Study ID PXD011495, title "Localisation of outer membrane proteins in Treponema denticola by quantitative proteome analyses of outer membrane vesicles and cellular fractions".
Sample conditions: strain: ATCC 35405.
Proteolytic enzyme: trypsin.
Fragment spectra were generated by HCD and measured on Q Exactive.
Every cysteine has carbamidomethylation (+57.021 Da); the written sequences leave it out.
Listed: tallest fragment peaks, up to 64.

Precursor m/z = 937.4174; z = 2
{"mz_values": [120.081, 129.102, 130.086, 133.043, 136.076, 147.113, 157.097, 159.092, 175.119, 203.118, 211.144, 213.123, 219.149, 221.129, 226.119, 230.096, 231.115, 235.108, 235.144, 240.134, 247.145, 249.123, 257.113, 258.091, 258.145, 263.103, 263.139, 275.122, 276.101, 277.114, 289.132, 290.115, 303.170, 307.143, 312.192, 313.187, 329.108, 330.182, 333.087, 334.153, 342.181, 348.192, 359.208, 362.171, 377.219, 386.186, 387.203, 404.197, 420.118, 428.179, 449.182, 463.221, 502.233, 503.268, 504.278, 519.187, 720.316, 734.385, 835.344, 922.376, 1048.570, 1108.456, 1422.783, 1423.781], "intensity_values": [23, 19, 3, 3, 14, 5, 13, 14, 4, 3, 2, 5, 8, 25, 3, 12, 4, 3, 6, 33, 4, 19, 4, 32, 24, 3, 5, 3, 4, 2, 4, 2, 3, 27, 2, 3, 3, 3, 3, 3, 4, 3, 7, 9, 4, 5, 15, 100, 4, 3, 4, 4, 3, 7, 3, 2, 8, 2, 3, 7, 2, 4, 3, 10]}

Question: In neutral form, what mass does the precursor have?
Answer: Computed: 1872.820 Da. Method: (m/z − 1.00728) × 2.

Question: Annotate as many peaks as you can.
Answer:
120.081 imm F
129.102 a2
130.086 y1-NH3
133.043 imm C(cam)
147.113 y1
157.097 b2
159.092 imm W
219.149 internal FV-CO
221.129 internal TF-CO
230.096 internal PC-CO
231.115 internal TF-H2O
235.108 internal DF-CO
240.134 b3-H2O
247.145 internal FV
249.123 internal TF
258.091 internal PC
258.145 b3
263.103 internal DF
289.132 y2-H2O
290.115 y2-NH3
307.143 y2
330.182 internal VTF-H2O
333.087 internal DGC
334.153 internal FW
348.192 internal VTF
362.171 internal FVD
386.186 y3-H2O
387.203 b4-H2O
404.197 y3
420.118 internal SDGC
449.182 internal DFW
463.221 internal TFVD
503.268 y4
504.278 b5
720.316 y6
835.344 y7
922.376 y8
1108.456 y9

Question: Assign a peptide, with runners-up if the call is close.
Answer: {"GVTFVDFWSDGCVPCK": "99%"}